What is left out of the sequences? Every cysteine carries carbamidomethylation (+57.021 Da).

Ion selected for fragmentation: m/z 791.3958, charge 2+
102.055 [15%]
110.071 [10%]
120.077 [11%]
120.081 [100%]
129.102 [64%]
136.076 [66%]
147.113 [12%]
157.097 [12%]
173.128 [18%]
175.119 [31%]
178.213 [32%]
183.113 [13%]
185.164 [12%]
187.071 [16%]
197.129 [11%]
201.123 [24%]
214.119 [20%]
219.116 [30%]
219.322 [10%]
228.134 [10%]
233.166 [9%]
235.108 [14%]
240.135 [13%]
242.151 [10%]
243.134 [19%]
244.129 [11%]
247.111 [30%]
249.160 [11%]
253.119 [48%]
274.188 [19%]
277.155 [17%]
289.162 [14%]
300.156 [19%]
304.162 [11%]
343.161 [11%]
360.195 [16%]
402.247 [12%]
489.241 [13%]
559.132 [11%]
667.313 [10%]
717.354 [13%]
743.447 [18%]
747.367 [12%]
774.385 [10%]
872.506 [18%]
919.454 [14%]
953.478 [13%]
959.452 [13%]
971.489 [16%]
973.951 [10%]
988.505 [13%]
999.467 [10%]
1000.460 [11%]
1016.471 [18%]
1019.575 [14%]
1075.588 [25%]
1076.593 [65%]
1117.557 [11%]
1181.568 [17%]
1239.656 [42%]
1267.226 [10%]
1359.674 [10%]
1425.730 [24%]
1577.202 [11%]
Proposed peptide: M[Oxidation]VIELDNQGISIFS
Estimated confidence: secure
PTMs: oxidation on M1
Molecular formula: C69H112N16O24S
Monoisotopic mass: 1580.7756 Da
Backbone bonds with an ion: 7 of 13
Observed mass: 1580.777 Da
Residues the ladder does not order: M1-V2, L5-D6, N7-Q8, I10-I12, F13-S14
Matched peaks: 120.081 immonium F | 253.119 y2 | 219.116 a2 | 247.111 b2 | 1016.471 b9 | 360.195 b3 | 102.055 immonium E | 235.108 y2-H2O | 183.113 b2-CH4SO | 959.452 b8 | 717.354 b6 | 489.241 b4 | 343.161 LDN internal

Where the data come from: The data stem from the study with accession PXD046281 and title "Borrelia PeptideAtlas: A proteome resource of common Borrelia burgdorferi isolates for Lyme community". The sample was sourced from Borreliella burgdorferi. Experimental condition: run type: fraction series; strain: B31-5A4; extract: total proteome, high pH reversed-phase fractionation; fraction: fraction 1.